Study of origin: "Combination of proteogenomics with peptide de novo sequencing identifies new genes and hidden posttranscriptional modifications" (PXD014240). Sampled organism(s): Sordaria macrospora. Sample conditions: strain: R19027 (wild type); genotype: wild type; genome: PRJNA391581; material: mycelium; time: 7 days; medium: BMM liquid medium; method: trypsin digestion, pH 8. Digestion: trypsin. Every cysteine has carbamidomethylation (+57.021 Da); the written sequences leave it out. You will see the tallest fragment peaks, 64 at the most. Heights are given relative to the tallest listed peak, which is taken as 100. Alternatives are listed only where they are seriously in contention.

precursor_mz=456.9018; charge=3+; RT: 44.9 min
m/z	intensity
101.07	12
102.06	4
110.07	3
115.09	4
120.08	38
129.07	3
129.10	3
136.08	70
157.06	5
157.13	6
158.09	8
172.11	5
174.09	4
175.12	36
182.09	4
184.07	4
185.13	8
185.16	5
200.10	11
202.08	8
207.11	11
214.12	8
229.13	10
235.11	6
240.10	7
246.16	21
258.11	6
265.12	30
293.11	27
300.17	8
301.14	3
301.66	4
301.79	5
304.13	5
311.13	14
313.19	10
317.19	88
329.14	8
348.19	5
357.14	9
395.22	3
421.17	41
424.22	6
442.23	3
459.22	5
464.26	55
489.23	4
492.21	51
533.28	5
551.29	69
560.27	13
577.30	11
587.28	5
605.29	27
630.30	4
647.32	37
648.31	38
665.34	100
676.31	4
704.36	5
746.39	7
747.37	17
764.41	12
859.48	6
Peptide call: YEQALVNSFAAR
P(correct): 99%
Molecular formula: C61H93N17O19 | Calculated monoisotopic mass: 1367.6834 Da | Matched intensity: 91% | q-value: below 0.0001 | Species: Sordaria macrospora
Identified fragments: 101.07 = imm Q; 102.06 = imm E; 120.08 = imm F; 136.08 = imm Y; 157.13 = AL-CO internal; 158.09 = y1-NH3; 172.11 = QA-CO internal; 174.09 = NS-CO internal; 175.12 = y1; 184.07 = NS-H2O internal; 185.13 = AL internal; 200.10 = QA internal; 202.08 = NS internal; 207.11 = SF-CO internal; 214.12 = VN internal; 229.13 = y2-NH3; 235.11 = SF internal; 240.10 = EQ-H2O internal; 246.16 = y2; 258.11 = EQ internal; 265.12 = a2; 293.11 = b2; 300.17 = y3-NH3; 311.13 = EQA-H2O internal; 313.19 = QAL internal; 317.19 = y3; 329.14 = EQA internal; 421.17 = b3; 442.23 = EQAL internal; 464.26 = y4; 492.21 = b4; 533.28 = y5-H2O; 551.29 = y5; 577.30 = a5; 587.28 = b5-H2O; 605.29 = b5; 647.32 = y6-H2O; 648.31 = y6-NH3; 665.34 = y6; 704.36 = b6; 746.39 = y7-H2O; 747.37 = y7-NH3; 764.41 = y7; 859.48 = y8-H2O